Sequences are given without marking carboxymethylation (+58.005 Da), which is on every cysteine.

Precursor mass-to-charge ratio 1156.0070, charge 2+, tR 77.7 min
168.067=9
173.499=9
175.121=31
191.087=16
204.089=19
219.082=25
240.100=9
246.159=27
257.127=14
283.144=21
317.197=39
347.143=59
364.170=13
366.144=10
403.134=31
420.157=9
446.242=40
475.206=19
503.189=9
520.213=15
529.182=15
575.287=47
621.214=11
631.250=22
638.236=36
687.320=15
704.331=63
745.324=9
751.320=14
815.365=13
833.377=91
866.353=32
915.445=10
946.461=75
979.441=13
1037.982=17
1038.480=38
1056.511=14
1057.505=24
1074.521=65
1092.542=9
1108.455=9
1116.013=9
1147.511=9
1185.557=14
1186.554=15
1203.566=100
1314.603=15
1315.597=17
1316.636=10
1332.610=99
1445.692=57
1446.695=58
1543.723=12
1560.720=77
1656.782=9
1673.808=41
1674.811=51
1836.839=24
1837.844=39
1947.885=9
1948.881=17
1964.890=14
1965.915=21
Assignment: M[Oxidation]AQQM[Dioxidation]LDLEEQLEEEEAAR [90%]
Molecular formula: C92H151N25O40S2
Cleavages seen: 17 of 18
Residues the ladder does not order: M1-A2
Ions assigned: 175.12 = y1, 191.09 = a2, 219.08 = b2, 246.16 = y2, 257.13 = int. QQ, 283.14 = b3-64, 317.20 = y3, 347.14 = b3, 420.16 = int. QQM[Dioxidation], 446.24 = y4, 475.21 = b4, 520.21 = int. QM[Dioxidation]LD, 575.29 = y5, 621.21 = b5-17, 638.24 = b5, 687.32 = b6-64, 704.33 = y6, 751.32 = b6, 815.37 = y7-18, 833.38 = y7, 866.35 = b7, 946.46 = y8, 979.44 = b8, 1037.98 = y17-18(2+), 1038.48 = y17-17(2+), 1056.51 = y9-18, 1057.51 = y9-17, 1074.52 = y9, 1147.51 = p-17(2+), 1185.56 = y10-18, 1186.55 = y10-18 M+1, 1203.57 = y10, 1314.60 = y11-18, 1315.60 = y11-17, 1332.61 = y11, 1445.69 = y12, 1446.70 = y12 M+1, 1543.72 = b13-64, 1560.72 = y13, 1656.78 = y14-17, 1673.81 = y14, 1674.81 = y14 M+1, 1836.84 = y15, 1837.84 = y15 M+1, 1947.89 = y16-17, 1948.88 = y16-17 M+1, 1964.89 = y16

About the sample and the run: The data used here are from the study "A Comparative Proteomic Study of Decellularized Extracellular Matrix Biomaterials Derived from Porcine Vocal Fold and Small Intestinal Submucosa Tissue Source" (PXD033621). Species of origin: Sus scrofa. Recorded for this sample: material: small intestinal submucosa; treatment: decellularized (commercial). The proteins had been digested by trypsin. Acquisition was done on Orbitrap Fusion.